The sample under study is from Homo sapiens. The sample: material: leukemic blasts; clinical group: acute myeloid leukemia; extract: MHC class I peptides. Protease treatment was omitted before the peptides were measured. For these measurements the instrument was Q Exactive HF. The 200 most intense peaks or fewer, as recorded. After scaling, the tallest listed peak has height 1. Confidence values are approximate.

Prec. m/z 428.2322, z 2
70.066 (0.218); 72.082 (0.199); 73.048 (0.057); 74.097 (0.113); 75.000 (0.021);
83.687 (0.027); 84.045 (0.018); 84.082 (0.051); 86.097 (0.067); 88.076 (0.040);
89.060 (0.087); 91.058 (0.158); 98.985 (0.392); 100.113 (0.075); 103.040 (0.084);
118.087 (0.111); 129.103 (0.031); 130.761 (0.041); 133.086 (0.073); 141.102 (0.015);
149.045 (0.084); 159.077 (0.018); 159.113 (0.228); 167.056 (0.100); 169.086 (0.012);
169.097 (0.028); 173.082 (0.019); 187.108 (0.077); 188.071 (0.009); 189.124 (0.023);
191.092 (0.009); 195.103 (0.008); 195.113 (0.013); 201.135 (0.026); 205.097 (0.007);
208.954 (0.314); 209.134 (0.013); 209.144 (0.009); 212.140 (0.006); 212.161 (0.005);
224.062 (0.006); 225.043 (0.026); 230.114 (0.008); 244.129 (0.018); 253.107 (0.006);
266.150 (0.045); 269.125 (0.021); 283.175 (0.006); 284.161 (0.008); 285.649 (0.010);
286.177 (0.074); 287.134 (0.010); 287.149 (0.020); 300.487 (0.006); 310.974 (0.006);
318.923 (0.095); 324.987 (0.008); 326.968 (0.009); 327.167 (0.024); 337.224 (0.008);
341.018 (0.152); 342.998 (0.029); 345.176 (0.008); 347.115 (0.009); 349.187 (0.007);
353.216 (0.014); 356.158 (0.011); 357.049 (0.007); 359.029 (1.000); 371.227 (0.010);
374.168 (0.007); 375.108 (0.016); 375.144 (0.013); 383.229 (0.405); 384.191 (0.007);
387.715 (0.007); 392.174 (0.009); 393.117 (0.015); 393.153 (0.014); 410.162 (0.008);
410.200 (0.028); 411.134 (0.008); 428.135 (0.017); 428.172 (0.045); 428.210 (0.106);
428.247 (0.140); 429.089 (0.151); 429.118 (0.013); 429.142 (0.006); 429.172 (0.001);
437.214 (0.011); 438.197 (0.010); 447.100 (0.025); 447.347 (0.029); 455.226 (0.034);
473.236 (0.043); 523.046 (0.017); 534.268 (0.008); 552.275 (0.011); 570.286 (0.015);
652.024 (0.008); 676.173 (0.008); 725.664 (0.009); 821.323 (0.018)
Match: SVGTQPPAV, very high
Elemental formula: C37H62N10O13
Mass error: +0.1 ppm
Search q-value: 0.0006
From protein: Mastermind-like protein 1 (MAML1, Q92585)
Position in protein: 592-600
Species: Homo sapiens
Precursor neutral mass: 854.450 Da
Order not shown by the fragments: S1-V2
Assigned peaks:
ion	m/z
y1	118.09
y2	189.12
y3	286.18
y4	383.23
b2	187.11
b3	244.13
b4	345.18
b5	473.24
b6	570.29
b2-H2O	169.10
b4-H2O	327.17
b5-H2O	455.23
b6-H2O	552.28
a2	159.11
internal PPA	266.15
internal GTQ-H2O	269.13
internal GTQ	287.13
internal GTQP	384.19
imm(P)	70.07
imm(V)	72.08
imm(Q-NH3)	84.05